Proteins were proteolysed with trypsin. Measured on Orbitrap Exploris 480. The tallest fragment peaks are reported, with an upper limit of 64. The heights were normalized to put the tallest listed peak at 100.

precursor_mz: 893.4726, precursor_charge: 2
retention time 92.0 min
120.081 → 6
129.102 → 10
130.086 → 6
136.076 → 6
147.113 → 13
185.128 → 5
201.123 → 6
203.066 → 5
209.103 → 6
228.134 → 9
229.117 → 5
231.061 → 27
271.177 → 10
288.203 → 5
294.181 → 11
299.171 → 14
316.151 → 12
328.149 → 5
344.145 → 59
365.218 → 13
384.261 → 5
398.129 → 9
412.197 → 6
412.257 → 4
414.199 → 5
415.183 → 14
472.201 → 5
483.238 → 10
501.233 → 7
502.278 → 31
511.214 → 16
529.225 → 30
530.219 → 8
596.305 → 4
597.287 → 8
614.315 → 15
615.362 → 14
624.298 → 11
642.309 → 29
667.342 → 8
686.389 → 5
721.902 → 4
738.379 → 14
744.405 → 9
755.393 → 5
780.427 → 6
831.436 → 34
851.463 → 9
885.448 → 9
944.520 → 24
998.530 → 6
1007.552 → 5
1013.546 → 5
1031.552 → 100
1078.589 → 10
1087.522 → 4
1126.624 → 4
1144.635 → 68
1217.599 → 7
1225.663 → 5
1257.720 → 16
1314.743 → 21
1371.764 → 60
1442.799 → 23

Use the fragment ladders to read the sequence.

The 2+ precursor at m/z 893.4726 corresponds to a neutral mass of 1784.931 Da.

y series, C-terminal residue first, counted from water plus a proton (19.018):
y1 147.113: +128.095 = K
y2 294.181: +147.068 = F
y3 365.218: +71.037 = A
y4 502.278: +137.060 = H
y5 615.362: +113.084 = L/I
y6 744.405: +129.043 = E
y7 831.436: +87.031 = S
y8 944.520: +113.084 = L/I
y9 1031.552: +87.032 = S
y10 1144.635: +113.083 = L/I
y11 1257.720: +113.085 = L/I
y12 1314.743: +57.023 = G
y13 1371.764: +57.021 = G
y14 1442.799: +71.035 = A
Whole peptide (MH+) minus the last y ion: 343.14 = an unread stretch

From a start of one proton (1.007), the b ions read from the N-terminal end:
b2 231.061: +230.054 = tentatively D + D
b3 344.145: +113.084 = L/I
b4 415.183: +71.038 = A
b5 472.201: +57.018 = G
b6 529.225: +57.024 = G
b7 642.309: +113.084 = L/I
b8 755.393: +113.084 = L/I

These singly charged ions give only part of the sequence: <230.054>LAGGLLSLSELHAFK. L = Leu or Ile.

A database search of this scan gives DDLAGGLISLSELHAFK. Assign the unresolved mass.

230.054 Da is DD, whose residues add up to 230.054.
Calculated mass 1784.931 Da; observed 1784.931 Da.

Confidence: firm
Annotation: 1031.55 y9; 1144.64 y10; 1371.76 y13; 344.15 b3; 831.44 y7; 502.28 y4; 529.23 b6; 642.31 b7; 231.06 b2; 944.52 y8; 1442.80 y14; 1314.74 y12; 511.21 b6-H2O; 1257.72 y11; 614.32 a7; 415.18 b4; 615.36 y5; 299.17 LAGG internal; 365.22 y3; 147.11 y1; 316.15 a3; 624.30 b7-H2O; 294.18 y2; 129.10 y1-H2O; 228.13 GGL internal; 744.41 y6; 501.23 a6; 209.10 HA internal; 201.12 IS internal; 120.08 imm F; 130.09 y1-NH3; 472.20 b5; 755.39 b8; 185.13 LA internal; 686.39 y13²⁺; 203.07 a2; 1013.55 y9-H2O; 229.12 DL internal; 721.90 y14²⁺; 1126.62 y10-H2O